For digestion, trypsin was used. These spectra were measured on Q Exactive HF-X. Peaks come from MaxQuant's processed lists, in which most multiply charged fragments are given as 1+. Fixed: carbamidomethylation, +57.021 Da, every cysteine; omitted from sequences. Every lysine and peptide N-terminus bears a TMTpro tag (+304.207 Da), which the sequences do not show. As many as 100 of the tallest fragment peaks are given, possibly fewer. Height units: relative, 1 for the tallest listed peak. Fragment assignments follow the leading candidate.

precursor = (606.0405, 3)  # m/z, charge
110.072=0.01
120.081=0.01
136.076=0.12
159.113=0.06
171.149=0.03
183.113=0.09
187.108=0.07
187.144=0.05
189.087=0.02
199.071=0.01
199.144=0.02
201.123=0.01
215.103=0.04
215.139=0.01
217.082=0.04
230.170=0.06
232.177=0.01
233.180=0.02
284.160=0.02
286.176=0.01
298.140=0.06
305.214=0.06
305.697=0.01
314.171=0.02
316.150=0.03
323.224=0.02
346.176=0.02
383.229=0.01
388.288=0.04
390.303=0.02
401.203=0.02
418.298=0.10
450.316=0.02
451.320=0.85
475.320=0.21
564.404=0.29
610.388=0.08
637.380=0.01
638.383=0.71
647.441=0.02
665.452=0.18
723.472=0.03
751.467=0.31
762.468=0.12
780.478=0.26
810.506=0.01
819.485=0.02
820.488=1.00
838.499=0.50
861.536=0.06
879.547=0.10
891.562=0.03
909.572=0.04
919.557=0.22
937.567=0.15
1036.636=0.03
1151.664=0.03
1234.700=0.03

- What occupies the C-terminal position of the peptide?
  K, that is, lysine.

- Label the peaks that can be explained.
  imm Y = 136.076, internal SV-CO = 159.113, internal VV-CO = 171.149, internal IS-H2O = 183.113, internal SV = 187.108, internal TL-CO = 187.144, internal DT-CO = 189.087, internal DT-H2O = 199.071, internal VV = 199.144, internal IS = 201.123, internal VD = 215.103, internal TL = 215.139, internal DT = 217.082, internal SVV = 286.176, internal VDT-H2O = 298.140, intact tag = 305.214, internal VVD = 314.171, internal VDT = 316.150, a1 = 390.303, internal SVVD = 401.203, b1 = 418.298, y1 = 451.320, b2 = 475.320, y2 = 564.404, a3 = 610.388, b3 = 638.383, y3-H2O = 647.441, y3 = 665.452, a4 = 723.472, b4 = 751.467, y4-H2O = 762.468, y4 = 780.478, a5 = 810.506, b5-H2O = 820.488, b5 = 838.499, y5-H2O = 861.536, y5 = 879.547, a6 = 909.572, b6-H2O = 919.557, b6 = 937.567, b7 = 1036.636, b8 = 1151.664, b9-H2O = 1234.700

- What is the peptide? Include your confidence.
  1. LGYISVVDTLK	high

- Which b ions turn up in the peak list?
  b1, b2, b3, b4, b5, b6, b7 and b8.